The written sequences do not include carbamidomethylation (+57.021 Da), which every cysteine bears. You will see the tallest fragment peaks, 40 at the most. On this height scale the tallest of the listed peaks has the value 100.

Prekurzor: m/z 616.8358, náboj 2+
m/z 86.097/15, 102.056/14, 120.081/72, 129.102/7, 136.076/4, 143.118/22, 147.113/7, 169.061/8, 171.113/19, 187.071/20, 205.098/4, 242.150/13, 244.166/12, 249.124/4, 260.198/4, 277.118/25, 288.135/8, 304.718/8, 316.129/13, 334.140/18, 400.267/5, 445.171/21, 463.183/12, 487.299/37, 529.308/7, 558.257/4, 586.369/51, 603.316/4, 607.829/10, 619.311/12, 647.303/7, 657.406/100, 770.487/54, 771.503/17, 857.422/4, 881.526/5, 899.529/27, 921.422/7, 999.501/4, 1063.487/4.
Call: EGFELAVSRPK
Estimated confidence: 99%
Modified residues: none; Calculated monoisotopic mass: 1231.6561 Da; Error: +0.8 ppm; Explained intensity: 80%; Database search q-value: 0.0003; Measured neutral mass: 1231.657 Da
Identified fragments: {"147.113": "y1 +K", "244.166": "y2 +P", "400.267": "y3 +R", "487.299": "y4 +S", "586.369": "y5 +V", "657.406": "y6 +A", "770.487": "y7 +L", "899.529": "y8 +E", "187.071": "b2 +EG", "334.140": "b3 +F", "463.183": "b4 +E", "647.303": "b6 +LA", "129.102": "y1-H2O", "881.526": "y8-H2O", "169.061": "b2-H2O", "316.129": "b3-H2O", "445.171": "b4-H2O", "558.257": "b5-H2O", "102.056": "a1", "607.829": "p-H2O++", "205.098": "int. GF", "249.124": "int. FE-CO", "277.118": "int. FE", "86.097": "imm(L/I)", "120.081": "imm(F)"}
Probable second peptide in the scan: AVAAGMNPM(ox)DLK, charge 2, m/z 617.30; its peaks: b2 171.113, b3 242.150, y2 260.198, y5 619.311, y8 921.422, y10 1063.487

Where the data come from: Protein digestion was performed with trypsin. Instrument used: Q Exactive. Fragmentation used: HCD.